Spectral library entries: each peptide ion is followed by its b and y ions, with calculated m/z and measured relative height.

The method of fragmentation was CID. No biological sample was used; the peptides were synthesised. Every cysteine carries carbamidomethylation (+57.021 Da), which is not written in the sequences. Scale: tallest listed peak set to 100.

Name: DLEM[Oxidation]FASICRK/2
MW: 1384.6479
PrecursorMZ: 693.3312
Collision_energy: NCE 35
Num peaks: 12
463.245 33 y3
505.196 22 b4
514.754 56 y8²⁺
576.329 22 y4
579.276 56 y9²⁺
635.818 100 y10²⁺
652.265 56 b5
663.361 89 y5
723.302 11 b6
734.398 67 y6
881.466 56 y7
1028.502 22 y8

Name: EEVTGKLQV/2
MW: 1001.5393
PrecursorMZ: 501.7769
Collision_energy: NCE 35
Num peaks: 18
246.145 11 y2
259.092 16 b2
323.200 4 y6²⁺
358.161 11 b3
359.229 17 y3
372.734 29 y7²⁺
379.208 11 b7²⁺
437.256 1 y8²⁺
443.237 33 b8²⁺
459.209 6 b4
487.324 16 y4
516.230 3 b5
544.345 100 y5
644.325 4 b6
645.393 86 y6
744.461 29 y7
757.409 7 b7
885.468 5 b8

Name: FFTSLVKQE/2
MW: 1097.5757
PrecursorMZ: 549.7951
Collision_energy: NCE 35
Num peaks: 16
276.119 7 y2
295.144 14 b2
396.192 14 b3
402.727 5 y7²⁺
404.214 100 y3
476.261 14 y8²⁺
476.269 5 b8²⁺
483.224 5 b4
503.282 38 y4
596.308 7 b5
616.366 7 y5
695.376 10 b6
703.398 12 y6
804.446 29 y7
823.471 5 b7
951.515 7 y8

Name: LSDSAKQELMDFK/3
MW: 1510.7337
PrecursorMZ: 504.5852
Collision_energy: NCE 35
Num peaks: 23
201.123 9 b2
294.181 23 y2
316.150 2 b3
403.182 2 b4
409.208 3 y3
430.211 5 b8²⁺
455.721 1 y7²⁺
474.219 2 b5
486.753 12 b9²⁺
519.768 2 y8²⁺
540.249 10 y4
552.274 2 b10²⁺
555.287 6 y9²⁺
598.803 13 y10²⁺
602.314 3 b6
609.787 34 b11²⁺
653.333 5 y5
656.316 100 y11²⁺
683.321 1 b12²⁺
699.832 54 y12²⁺
782.375 3 y6
859.416 3 b8
972.500 2 b9

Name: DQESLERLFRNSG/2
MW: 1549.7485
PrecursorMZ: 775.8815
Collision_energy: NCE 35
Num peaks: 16
425.238 7 y7²⁺
433.215 2 y4
546.301 1 y9²⁺
580.284 6 y5
589.817 22 y10²⁺
637.828 4 b10²⁺
654.339 3 y11²⁺
693.368 5 y6
694.849 4 b11²⁺
702.294 1 b6
718.368 100 y12²⁺
738.365 3 b12²⁺
849.469 3 y7
858.395 3 b7
971.479 2 b8
1118.548 3 b9

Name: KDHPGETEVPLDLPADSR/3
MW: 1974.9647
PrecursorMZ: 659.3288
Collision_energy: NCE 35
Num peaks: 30
244.129 2 b2
262.151 23 y2
273.138 3 y5²⁺
377.178 1 y3
381.188 6 b3
448.215 10 y4
492.261 100 y9²⁺
497.235 51 b9²⁺
541.796 9 y10²⁺
545.268 72 y5
602.304 18 b11²⁺
606.317 2 y11²⁺
664.305 1 b6
716.359 87 b13²⁺
749.873 1 y14²⁺
765.353 2 b7
773.379 28 y7
798.399 16 y15²⁺
800.404 1 b15²⁺
857.918 57 b16²⁺
866.929 3 y16²⁺
886.463 8 y8
894.395 8 b8
901.434 3 b17²⁺
924.442 4 y17²⁺
983.516 46 y9
993.464 66 b9
1082.584 1 y10
1318.627 2 b12
1431.711 2 b13

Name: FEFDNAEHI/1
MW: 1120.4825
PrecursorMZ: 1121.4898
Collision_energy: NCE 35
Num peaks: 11
398.203 2 y3
424.187 1 b3
469.241 3 y4
539.214 2 b4
583.283 12 y5
698.310 4 y6
724.294 4 b6
845.379 25 y7
853.336 8 b7
974.421 3 y8
990.395 100 b8

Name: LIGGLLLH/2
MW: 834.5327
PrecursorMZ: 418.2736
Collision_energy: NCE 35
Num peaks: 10
227.175 33 b2
284.197 2 b3
341.218 1 b4
361.732 1 y7²⁺
382.245 3 y3
454.302 3 b5
495.329 1 y4
552.350 2 y5
609.372 100 y6
722.456 2 y7